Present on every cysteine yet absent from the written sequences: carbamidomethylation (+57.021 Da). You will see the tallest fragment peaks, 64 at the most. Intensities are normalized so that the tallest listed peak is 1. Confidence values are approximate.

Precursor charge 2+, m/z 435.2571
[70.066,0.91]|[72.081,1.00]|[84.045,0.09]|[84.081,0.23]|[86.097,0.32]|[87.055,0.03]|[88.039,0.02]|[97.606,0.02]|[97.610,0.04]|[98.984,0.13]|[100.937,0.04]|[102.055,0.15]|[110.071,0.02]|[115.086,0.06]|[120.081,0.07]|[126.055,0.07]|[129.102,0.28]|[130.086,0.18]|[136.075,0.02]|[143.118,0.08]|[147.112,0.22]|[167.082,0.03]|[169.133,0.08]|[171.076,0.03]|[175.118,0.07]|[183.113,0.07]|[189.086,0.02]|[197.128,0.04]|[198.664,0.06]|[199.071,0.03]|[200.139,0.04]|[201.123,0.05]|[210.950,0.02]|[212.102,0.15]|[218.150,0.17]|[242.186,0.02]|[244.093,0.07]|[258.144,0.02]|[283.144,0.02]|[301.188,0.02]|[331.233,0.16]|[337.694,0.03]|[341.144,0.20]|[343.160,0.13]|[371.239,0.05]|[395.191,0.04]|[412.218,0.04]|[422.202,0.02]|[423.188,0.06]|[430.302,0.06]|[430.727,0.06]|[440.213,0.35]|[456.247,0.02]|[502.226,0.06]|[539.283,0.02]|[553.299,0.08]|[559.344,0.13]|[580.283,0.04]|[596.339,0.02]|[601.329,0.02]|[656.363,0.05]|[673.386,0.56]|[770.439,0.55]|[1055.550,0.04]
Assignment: VPNEVIAK - 99%
Modifications: none
Precursor mass error: -2.5 ppm
Share of listed intensity explained: 83%
Observed mass: 868.500 Da
Peak labels: V immonium (72.08), P immonium (70.07), y6 (673.39), y7 (770.44), b4 (440.21), L/I immonium (86.10), y1-H2O (129.10), K-NH3 immonium (84.08), y1 (147.11), internal-PNE (341.14), y1-NH3 (130.09), y2 (218.15), y3 (331.23), E immonium (102.06), internal-PN (212.10), y5 (559.34), internal-NEV (343.16), E-H2O immonium (84.05), a2 (169.13), internal-PNEVI (553.30), internal-NE (244.09), y4 (430.30), b4-NH3 (423.19), y2-NH3 (201.12), y6-NH3 (656.36), b2 (197.13), y2-H2O (200.14), a4 (412.22), N immonium (87.06), b5 (539.28), internal-NEVI (456.25), b4-H2O (422.20)

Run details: The sample was prepared from Schistosoma mansoni. Sample details: material: esophageal fragment of adult worm; time: adult, 45 days after mouse infection. Digestion: trypsin. MS instrument: Q Exactive HF.